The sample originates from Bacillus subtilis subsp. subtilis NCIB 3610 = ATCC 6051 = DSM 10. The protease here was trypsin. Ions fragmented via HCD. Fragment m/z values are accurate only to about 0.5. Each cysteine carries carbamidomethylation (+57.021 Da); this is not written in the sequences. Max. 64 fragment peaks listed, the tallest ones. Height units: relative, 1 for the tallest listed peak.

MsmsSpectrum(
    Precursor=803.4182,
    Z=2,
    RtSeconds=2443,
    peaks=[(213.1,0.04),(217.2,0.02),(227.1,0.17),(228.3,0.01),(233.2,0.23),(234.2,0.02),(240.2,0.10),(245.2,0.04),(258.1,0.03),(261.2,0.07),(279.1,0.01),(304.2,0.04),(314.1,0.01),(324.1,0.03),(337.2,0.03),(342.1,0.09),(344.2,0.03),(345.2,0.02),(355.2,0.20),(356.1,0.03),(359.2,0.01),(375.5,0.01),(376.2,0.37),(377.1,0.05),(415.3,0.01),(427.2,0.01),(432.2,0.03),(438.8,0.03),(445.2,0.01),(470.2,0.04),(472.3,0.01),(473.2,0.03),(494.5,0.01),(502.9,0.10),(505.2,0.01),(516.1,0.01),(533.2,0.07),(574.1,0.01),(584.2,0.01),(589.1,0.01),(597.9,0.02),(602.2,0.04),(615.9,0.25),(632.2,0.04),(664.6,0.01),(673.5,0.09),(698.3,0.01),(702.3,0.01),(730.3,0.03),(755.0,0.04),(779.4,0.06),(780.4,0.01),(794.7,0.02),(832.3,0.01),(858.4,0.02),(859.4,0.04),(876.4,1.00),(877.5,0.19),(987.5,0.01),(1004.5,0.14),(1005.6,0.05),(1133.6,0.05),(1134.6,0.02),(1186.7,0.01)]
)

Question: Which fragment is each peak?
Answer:
* 345.2 = y3
* 432.2 = y4
* 533.2 = y5
* 632.2 = y6
* 779.4 = y7
* 876.4 = y8
* 438.8 = y8 2+
* 1004.5 = y9
* 502.9 = y9 2+
* 1133.6 = y10
* 615.9 = y11 2+
* 673.5 = y12 2+
* 755.0 = y13 2+
* 261.2 = b2
* 376.2 = b3
* 473.2 = b4
* 602.2 = b5
* 730.3 = b6
* 858.4 = y8-H2O
* 859.4 = y8-NH3
* 233.2 = a2
* 377.1 = b3 iso1
* 780.4 = y7 iso1
* 877.5 = y8 iso1
* 1005.6 = y9 iso1
* 1134.6 = y10 iso1

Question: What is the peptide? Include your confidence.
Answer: PYDPEKPFVTSGIR, probability 0.99

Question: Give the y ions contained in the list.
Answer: y3, y4, y5, y6, y7, y8, y9, y10, y11, y12 and y13.

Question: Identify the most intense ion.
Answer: The ion at m/z 876.4 is y8, corresponding to the last 8 residues (PFVTSGIR), charge 1+.